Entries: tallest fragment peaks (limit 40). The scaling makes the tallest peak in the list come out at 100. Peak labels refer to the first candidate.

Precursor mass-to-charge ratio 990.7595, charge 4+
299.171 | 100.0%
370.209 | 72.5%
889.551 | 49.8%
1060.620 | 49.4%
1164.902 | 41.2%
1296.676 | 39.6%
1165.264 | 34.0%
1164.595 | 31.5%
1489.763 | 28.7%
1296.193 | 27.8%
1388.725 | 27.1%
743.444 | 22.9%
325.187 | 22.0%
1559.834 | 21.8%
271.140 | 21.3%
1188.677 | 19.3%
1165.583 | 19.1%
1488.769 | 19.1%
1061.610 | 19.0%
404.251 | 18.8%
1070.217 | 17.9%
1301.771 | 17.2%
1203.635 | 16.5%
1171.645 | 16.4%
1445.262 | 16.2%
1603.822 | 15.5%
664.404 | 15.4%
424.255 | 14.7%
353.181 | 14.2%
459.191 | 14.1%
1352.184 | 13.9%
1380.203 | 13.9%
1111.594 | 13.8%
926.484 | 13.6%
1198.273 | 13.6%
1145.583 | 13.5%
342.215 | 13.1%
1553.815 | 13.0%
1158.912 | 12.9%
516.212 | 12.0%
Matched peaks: 271.140 is internal QAA, 299.171 is b3, 325.187 is internal AVGP, 342.215 is a4, 353.181 is b4-NH3, 370.209 is b4, 404.251 is y4, 459.191 is internal PMTE, 664.404 is y6, 889.551 is y8, 1060.620 is y10, 1145.583 is y32^3+, 1164.595 is y33^3+, 1171.645 is y11-NH3, 1188.677 is y11, 1203.635 is y22^2+, 1296.193 is y24^2+, 1301.771 is y12, 1380.203 is y26-NH3^2+, 1388.725 is y26^2+, 1445.262 is y27^2+, 1488.769 is y28^2+, 1559.834 is y14, 1603.822 is y30^2+
Sequences that fit:
1. VQAAVGPMTESLGQGQGQAAKDYIEELQGNPKFLSAVK - 90%
Molecular formula: C173H279N47O57S; Theoretical neutral mass: 3959.0099 Da; Backbone bonds with an ion: 17 of 37; Protein match: Apolipoprotein A-II (LOC106605687, A0A1S3RYP1); Residues: 93-130; Observed mass: 3959.009 Da; Stretches of unproven order: V1-A3, P7-M8, T9-E10, G13-Q14, G15-Q16, G17-I24, G29-N30, P31-K32, F33-L34, S35-K38

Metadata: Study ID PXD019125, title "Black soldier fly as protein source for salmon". The biological material was derived from Salmo salar. Experimental condition: material: skin mucus; time: 7 weeks of feeding. Cleaved with trypsin. Which instrument and fragmentation? Q Exactive and HCD.